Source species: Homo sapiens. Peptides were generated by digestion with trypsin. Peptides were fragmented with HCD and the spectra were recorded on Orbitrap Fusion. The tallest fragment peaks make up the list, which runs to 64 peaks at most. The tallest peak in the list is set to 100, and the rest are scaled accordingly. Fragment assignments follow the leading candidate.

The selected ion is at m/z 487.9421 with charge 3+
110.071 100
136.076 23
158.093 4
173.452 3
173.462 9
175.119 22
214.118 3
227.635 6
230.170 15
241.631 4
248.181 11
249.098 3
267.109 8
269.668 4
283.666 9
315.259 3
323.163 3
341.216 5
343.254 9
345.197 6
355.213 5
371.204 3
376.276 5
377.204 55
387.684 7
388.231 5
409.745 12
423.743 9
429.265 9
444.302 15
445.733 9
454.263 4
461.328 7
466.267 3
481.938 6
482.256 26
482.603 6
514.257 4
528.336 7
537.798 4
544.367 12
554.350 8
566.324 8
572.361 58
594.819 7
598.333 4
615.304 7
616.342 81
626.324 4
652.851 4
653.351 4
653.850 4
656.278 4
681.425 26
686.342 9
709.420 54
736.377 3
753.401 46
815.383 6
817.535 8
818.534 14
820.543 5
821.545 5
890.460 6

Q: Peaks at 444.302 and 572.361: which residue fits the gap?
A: A difference of 128.059 is observed; it matches glutamine (Q), residue mass 128.059.

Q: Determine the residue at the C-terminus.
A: Arginine, R.

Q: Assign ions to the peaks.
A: {"Imm-H": 110.07, "y1-NH3": 158.09, "y1": 175.12, "VN internal": 214.12, "whole tag": 230.17, "HE-H2O internal": 249.10, "HE internal": 267.11, "a1": 315.26, "b1": 343.25, "b4²⁺": 355.21, "y3-NH3": 371.20, "y6²⁺": 377.20, "y3": 388.23, "b5²⁺": 423.74, "b2": 444.30, "y7²⁺": 445.73, "prec-H2O³⁺": 481.94, "b7²⁺": 537.80, "a3": 544.37, "b3-H2O": 554.35, "b3": 572.36, "b8²⁺": 594.82, "y5-H2O": 598.33, "y5": 616.34, "a4": 681.43, "b4": 709.42, "y6-NH3": 736.38, "y6": 753.40, "y7": 890.46}

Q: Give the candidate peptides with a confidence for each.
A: (+229.16)-LTQHHEVNVR
Match probability: 99%

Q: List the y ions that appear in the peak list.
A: y1, y3, y5, y6 and y7.

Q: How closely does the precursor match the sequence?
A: The error is -0.4 ppm, given a calculated m/z of 487.9423.

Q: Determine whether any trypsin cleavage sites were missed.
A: No site was missed.

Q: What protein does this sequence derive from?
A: Histone H1t (H1-6, P22492), residues 192 to 201.